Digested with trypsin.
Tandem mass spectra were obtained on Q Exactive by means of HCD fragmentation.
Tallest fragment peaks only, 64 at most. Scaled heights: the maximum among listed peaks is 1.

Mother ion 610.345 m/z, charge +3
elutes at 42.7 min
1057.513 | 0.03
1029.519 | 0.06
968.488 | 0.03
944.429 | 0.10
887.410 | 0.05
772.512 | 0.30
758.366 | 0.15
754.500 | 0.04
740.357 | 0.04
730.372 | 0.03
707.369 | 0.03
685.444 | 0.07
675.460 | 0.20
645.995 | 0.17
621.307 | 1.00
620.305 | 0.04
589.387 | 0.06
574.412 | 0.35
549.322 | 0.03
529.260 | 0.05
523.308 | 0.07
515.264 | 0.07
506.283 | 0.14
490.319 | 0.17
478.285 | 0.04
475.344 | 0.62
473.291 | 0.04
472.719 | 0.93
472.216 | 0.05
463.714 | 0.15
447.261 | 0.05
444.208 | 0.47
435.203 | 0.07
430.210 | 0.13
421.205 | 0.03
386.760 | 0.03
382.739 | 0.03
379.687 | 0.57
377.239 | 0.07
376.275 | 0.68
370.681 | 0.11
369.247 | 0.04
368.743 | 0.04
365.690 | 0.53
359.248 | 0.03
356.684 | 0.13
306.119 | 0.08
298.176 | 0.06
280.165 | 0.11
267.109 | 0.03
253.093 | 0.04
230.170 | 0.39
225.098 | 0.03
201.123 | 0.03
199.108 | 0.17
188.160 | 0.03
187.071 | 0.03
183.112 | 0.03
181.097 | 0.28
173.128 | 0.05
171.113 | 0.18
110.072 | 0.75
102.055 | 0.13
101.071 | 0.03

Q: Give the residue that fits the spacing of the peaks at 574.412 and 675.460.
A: A gap of 101.048 fits threonine (T), residue mass 101.048.

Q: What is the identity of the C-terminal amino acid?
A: That is lysine (K).

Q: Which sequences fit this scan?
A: [TMT6plex]-FEDHEGLPTVVK[TMT6plex] (secure, 99%)

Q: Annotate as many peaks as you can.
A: Imm-E = 102.06, Imm-H = 110.07, int(GL) = 171.11, int(TV-CO) = 173.13, int(PT-H2O) = 181.10, int(TV-H2O) = 183.11, int(EG) = 187.07, int(PT) = 199.11, int(TV) = 201.12, int(DH-CO) = 225.10, tag ion = 230.17, int(DH) = 253.09, int(HE) = 267.11, int(PTV-H2O) = 280.17, int(PTV) = 298.18, y1-NH3 = 359.25, b4-H2O 2+ = 370.68, y1 = 376.28, b1 = 377.24, b4 2+ = 379.69, y5 2+ = 386.76, b5-H2O 2+ = 435.20, b5 2+ = 444.21, b6-H2O 2+ = 463.71, b6 2+ = 472.72, y2 = 475.34, a2 = 478.29, b2 = 506.28, b7 2+ = 529.26, y3 = 574.41, b3 = 621.31, y4 = 675.46, a4 = 730.37, b4-H2O = 740.36, y5-H2O = 754.50, b4 = 758.37, y5 = 772.51, b5 = 887.41, b6 = 944.43, a7 = 1029.52, b7 = 1057.51

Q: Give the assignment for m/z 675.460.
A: Ion y4 is the peak at m/z 675.460: the last 4 residues (TVVK), charge 1+.

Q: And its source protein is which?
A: Cysteine--tRNA ligase, cytoplasmic (Cars1, Q9ER72), residues 712 to 723.

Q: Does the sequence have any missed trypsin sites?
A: It has none.

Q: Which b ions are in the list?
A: b1, b2, b3, b4, b5, b6 and b7.